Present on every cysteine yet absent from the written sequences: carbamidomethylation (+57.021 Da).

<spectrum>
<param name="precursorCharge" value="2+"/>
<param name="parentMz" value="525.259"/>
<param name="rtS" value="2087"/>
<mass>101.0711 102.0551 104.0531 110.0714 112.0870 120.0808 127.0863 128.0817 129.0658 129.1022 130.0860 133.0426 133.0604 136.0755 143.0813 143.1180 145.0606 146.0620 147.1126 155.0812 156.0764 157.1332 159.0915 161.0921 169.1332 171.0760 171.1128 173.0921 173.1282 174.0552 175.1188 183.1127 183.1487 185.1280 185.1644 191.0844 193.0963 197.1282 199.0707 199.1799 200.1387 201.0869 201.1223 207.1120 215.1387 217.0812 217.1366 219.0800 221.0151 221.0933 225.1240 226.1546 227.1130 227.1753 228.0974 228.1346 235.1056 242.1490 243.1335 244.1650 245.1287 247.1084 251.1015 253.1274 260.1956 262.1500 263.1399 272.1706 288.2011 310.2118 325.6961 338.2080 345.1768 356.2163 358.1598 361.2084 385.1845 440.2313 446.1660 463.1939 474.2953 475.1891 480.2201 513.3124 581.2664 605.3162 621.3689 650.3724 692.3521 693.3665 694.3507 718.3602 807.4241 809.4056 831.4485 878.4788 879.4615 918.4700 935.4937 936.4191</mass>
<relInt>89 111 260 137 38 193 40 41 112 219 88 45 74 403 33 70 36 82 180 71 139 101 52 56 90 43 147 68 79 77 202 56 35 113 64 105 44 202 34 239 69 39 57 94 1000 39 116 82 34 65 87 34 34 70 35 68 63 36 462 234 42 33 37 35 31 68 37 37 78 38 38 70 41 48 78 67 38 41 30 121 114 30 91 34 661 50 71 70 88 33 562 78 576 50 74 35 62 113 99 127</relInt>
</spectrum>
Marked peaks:
y1 175.1188
y2 288.2011
y4 605.3162
y5 692.3521
y7 936.4191
b2 243.1335
b3 358.1598
b2-H2O 225.1240
a2 215.1387
immonium E 102.0551
immonium M 104.0531
immonium R-NH3 112.0870
immonium W 159.0915
Interpretation: LEDSMWLR
Confidence: 0.98
Other possibilities: nothing close
Elemental formula: C46H72N12O14S
Calculated mass: 1048.5012 Da
Matched intensity: 24%
Bonds covered: 6 of 7
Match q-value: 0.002
Precursor neutral mass: 1048.503 Da

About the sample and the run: The sample was prepared from Arabidopsis thaliana. The sample: material: anthers; time: flower stage 12-15; genotype: QQS overexpression (35S:QQS-GFP); extract: anti-GFP immunoprecipitation. Proteins were digested with trypsin. How were the spectra acquired? On LTQ, using HCD.